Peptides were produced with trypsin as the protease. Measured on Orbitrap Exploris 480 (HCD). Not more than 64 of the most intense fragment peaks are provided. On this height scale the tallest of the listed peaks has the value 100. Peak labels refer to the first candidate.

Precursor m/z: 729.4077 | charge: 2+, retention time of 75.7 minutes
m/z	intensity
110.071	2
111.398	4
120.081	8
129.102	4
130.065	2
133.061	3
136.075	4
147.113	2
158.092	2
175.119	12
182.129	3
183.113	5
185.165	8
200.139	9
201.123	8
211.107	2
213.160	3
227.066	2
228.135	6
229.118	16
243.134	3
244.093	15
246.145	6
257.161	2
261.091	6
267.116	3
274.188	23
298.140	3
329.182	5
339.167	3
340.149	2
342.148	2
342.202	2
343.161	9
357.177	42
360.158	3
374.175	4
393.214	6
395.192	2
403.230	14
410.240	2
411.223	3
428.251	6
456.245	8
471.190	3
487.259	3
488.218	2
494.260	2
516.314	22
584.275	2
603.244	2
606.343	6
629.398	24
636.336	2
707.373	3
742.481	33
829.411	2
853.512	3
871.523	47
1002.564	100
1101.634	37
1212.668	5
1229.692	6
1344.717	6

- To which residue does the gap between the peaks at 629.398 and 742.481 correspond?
  gap=113.083; residue=leucine or isoleucine (L/I); residue mass=113.084

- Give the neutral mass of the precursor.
  It comes to 1456.801 Da, via (m/z − 1.00728) × 2.

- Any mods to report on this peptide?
  No, none.

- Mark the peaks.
  175.12 y1
274.19 y2
403.23 y3
516.31 y4
629.40 y5
742.48 y6
871.52 y7
1002.56 y8
1101.63 y9
1229.69 y10
1344.72 y11
229.12 b2
357.18 b3
456.25 b4
829.41 b7
158.09 y1-NH3
257.16 y2-NH3
853.51 y7-H2O
1212.67 y10-NH3
606.34 y10-H2O++
211.11 b2-H2O
339.17 b3-H2O
340.15 b3-NH3
201.12 a2
329.18 a3
428.25 a4
200.14 int QV-CO
228.14 int QV
243.13 int EL
244.09 int DQ
261.09 int ME
342.15 int VME-H2O
342.20 int LEV
343.16 int DQV
360.16 int VME
374.18 int MEL
487.26 int MELL
488.22 int QVME

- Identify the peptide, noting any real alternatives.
  LDQVMELLLEVR (confidence 0.99)

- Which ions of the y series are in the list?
  y1, y2, y3, y4, y5, y6, y7, y8, y9, y10 and y11.

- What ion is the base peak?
  m/z 1002.564 represents y8, namely the last 8 residues (MELLLEVR), charge 1+.

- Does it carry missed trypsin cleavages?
  Missed cleavages: none.